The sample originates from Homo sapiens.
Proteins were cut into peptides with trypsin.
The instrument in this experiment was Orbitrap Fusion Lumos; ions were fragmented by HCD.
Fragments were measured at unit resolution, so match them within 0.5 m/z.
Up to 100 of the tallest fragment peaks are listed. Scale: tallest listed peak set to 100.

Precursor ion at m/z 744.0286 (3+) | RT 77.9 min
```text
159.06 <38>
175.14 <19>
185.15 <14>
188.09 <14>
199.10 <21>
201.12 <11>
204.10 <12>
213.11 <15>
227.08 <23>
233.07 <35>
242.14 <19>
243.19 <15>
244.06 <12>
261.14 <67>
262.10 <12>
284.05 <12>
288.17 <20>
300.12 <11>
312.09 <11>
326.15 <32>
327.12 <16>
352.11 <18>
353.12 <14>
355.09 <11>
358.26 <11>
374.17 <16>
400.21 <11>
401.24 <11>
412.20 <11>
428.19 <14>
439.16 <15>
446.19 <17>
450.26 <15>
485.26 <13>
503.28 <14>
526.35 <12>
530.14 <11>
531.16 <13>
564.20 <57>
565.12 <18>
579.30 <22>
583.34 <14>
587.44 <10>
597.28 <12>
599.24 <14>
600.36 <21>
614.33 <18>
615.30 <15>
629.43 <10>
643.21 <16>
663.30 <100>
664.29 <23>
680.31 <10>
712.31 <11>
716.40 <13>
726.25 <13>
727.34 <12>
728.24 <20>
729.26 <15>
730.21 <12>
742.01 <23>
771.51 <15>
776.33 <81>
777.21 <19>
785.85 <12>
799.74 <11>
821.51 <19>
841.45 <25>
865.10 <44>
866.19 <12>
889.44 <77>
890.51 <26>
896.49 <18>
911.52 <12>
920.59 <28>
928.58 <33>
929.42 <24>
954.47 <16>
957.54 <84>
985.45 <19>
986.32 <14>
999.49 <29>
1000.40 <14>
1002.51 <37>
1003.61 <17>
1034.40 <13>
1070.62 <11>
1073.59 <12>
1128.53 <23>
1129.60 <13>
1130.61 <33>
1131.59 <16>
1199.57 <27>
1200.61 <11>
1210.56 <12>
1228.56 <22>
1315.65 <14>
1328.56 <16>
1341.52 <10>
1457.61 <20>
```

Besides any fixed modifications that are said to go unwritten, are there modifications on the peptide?
Yes. Modification(s): carbamidomethylation on C18.

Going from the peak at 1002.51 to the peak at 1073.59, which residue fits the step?
The distance between the peaks is 71.08, which fits the residue mass of alanine (A), 71.04.

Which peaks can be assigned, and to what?
175.14 is y1, 450.26 is y3, 564.20 is y4, 663.30 is y5, 776.33 is y6, 889.44 is y7, 1002.51 is y8, 1073.59 is y9, 1130.61 is y10, 1315.65 is y12, 771.51 is y14++, 446.19 is b4, 579.30 is b11++, 1228.56 is b12, 1341.52 is b13, 428.19 is b4-H2O, 1210.56 is b12-H2O, 565.12 is y4 iso1, 664.29 is y5 iso1, 777.21 is y6 iso1, 890.51 is y7 iso1, 1003.61 is y8 iso1, 1131.59 is y10 iso1

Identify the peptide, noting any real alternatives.
- ASWTWGPEGQGAILLVNC[+57.0215]DR (prob. 99%)

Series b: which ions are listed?
b4, b11, b12 and b13.

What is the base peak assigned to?
m/z: 663.30 | Ion: y5 | Description: the last 5 residues (VNCDR), charge 1+

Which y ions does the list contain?
y1, y3, y4, y5, y6, y7, y8, y9, y10, y12 and y14.

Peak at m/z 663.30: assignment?
The signal at m/z 663.30 is annotated y5: the last 5 residues (VNCDR), charge 1+.